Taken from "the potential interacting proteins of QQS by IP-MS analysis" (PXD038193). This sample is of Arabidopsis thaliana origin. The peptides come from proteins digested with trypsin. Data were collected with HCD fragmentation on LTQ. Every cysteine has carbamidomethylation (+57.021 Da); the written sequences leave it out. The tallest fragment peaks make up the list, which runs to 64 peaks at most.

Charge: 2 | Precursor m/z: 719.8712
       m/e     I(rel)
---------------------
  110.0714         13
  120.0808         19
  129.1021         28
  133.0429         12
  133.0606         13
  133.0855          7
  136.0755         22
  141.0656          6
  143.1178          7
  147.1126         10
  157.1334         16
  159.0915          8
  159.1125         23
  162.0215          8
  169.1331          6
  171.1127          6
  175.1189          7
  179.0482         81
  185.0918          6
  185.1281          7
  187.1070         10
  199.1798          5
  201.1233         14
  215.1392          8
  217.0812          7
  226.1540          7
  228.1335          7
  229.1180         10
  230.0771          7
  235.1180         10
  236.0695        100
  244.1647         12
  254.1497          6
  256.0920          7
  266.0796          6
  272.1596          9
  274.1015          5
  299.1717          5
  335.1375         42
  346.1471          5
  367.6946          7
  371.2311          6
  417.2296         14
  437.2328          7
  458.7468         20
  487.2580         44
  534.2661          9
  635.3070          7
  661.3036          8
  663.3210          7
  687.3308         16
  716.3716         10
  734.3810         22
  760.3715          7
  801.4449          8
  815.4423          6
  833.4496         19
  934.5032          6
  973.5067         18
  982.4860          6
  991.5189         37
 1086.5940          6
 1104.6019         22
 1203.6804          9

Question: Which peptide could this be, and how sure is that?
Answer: HPEAVTVVTGIVGC, firm

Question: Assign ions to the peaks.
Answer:
179.0482	y1
236.0695	y2
335.1375	y3
235.1180	b2
534.2661	b5
635.3070	b6
734.3810	b7
367.6946	b7 2+
833.4496	b8
417.2296	b8 2+
934.5032	b9
991.5189	b10
1104.6019	b11
1203.6804	b12
346.1471	b3-H2O
716.3716	b7-H2O
815.4423	b8-H2O
458.7468	b9-H2O 2+
973.5067	b10-H2O
487.2580	b10-H2O 2+
1086.5940	b11-H2O
143.1178	internal AV-CO
171.1127	internal AV
201.1233	internal VT
254.1497	internal AVT-H2O
272.1596	internal AVT
371.2311	internal AVTV
110.0714	imm H
133.0429	imm C(cam)

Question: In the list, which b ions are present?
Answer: b2, b5, b6, b7, b8, b9, b10, b11 and b12.

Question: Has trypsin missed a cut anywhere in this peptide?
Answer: Missed sites: 0.

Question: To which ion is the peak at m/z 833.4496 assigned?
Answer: m/z 833.4496: b8, the first 8 residues (HPEAVTVV), charge 1+.

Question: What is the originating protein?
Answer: 1-deoxy-D-xylulose 5-phosphate reductoisomerase, chloroplastic (DXR, Q9XFS9), residues 170 to 183 (other genes whose proteins hold it: 4).